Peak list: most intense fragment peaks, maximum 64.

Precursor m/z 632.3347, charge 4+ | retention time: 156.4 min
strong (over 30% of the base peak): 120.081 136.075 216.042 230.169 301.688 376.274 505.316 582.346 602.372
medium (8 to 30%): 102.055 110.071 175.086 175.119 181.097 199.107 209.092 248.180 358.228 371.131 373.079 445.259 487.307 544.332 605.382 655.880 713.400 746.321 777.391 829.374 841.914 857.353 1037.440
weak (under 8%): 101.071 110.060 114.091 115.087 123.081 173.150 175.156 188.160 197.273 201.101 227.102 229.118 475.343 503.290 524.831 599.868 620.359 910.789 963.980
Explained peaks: {"y(1)": 376.27, "y(3)": 602.37, "immonium Y(ph)": 216.04, "y(2)": 505.32, "whole tag": 230.17, "immonium F": 120.08, "y(3)²⁺": 301.69, "immonium Y": 136.08, "b(6)²⁺": 582.35, "y(2)-H2O": 487.31, "b(2)": 445.26, "immonium E": 102.06, "int. EP-H2O": 209.09, "int. EP-CO": 199.11, "b(8)²⁺": 777.39, "b(1)": 358.23, "b(9)²⁺": 841.91, "b(7)²⁺": 655.88, "b(3)": 544.33, "int. Y(+79.97)E": 373.08, "y(4)-H2O": 713.40, "b(5)²⁺": 524.83, "int. EP": 227.10, "int. FK(+229.16)D": 620.36, "immonium Q": 101.07}
Possible sequences:
#1 (+229.16)-QSVFK(+229.16)DFY(+79.97)ELEPEK(+229.16), 0.99
Modifications: a TMT 6/10/11-plex tag on the N-terminus, a TMT 6/10/11-plex tag on K5, phosphorylation on Y8 and a TMT 6/10/11-plex tag on K14
Calculated monoisotopic mass: 2525.3063 Da
Mass error: +1.3 ppm
Intensity explained: 75%
Bond coverage: 11 of 13
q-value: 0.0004
From protein: Glycogen phosphorylase, brain form (Pygb, Q8CI94)
Residues: 466-479
Species: Mus musculus
Precursor neutral mass: 2525.310 Da
Residues whose order the peaks leave open: F4-K5, L10-E11

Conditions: The sample originates from Mus musculus. Recorded for this sample: method: TMT labelled, phosphopeptide enrichment, LC-MS/MS; extract: phosphotyrosine enrichment. Digestion of the proteins employed trypsin. The fragments were produced by HCD.